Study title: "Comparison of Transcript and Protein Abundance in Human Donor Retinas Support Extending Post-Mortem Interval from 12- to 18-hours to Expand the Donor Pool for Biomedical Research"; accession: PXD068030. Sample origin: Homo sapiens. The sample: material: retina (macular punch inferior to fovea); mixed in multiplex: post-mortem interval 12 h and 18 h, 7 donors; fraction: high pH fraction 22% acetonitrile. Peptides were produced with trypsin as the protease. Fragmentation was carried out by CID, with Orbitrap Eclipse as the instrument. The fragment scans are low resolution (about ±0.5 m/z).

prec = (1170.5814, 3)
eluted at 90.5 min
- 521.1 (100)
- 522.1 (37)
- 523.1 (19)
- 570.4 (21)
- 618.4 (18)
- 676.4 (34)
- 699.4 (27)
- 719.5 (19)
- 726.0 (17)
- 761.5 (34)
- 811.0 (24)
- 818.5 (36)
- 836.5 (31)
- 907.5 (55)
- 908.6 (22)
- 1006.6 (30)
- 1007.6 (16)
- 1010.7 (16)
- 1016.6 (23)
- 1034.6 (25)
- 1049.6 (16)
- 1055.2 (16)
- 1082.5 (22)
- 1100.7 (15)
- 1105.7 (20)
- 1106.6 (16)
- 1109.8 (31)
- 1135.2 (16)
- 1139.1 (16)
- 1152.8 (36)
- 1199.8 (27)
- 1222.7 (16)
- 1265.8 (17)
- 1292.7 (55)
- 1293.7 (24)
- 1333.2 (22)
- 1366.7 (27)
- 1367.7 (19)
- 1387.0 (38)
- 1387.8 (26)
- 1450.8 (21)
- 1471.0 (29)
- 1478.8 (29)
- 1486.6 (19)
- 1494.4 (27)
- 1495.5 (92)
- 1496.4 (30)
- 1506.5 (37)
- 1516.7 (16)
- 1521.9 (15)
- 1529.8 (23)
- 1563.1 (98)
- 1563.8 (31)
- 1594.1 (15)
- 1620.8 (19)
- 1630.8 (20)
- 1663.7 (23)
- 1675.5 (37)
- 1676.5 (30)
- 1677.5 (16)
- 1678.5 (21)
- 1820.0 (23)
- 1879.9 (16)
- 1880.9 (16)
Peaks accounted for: 570.4 is y5, 699.4 is y6 +E, 836.5 is y7 +H, 907.5 is y8 +A, 1006.6 is y9 +V, 1105.7 is y10 +V, 1366.7 is y12 +TC[+57.0215], 1529.8 is y13 +Y, 1630.8 is y14 +T, 1109.8 is y19(2+), 618.4 is b3 +[+304.2071]-SIL, 719.5 is b4 +T, 818.5 is b5 +V, 1034.6 is b7 +SE, 1292.7 is b9 +EE, 1478.8 is b10 +W, 1879.9 is b14, 1471.0 is b23(2+), 1506.5 is b24(2+) +A, 1563.1 is b25(2+) +L, 1100.7 is y19-18(2+), 1494.4 is y26-18(2+), 1450.8 is a10, 1016.6 is y18(2+) or b7-18, 908.6 is y8 M+1, 1007.6 is y9 M+1, 1106.6 is y10 M+1, 1293.7 is b9 M+1, 1367.7 is y12 M+1, 1880.9 is b14 M+1
Potential peptides:
1) [+304.2071]-SILTVSEEEWNTGETYTC[+57.0215]VVAHEALPNR	high
PTMs: a TMTpro tag on the N-terminus and carbamidomethylation on C18; Calculated mass: 3508.7105 Da; Precursor error: +3.4 ppm; Cleavage: one end was not made by the enzyme; Order not fixed by the main ion series: S1-L3, S6-E7, N11-E14, T17-C18, P26-R28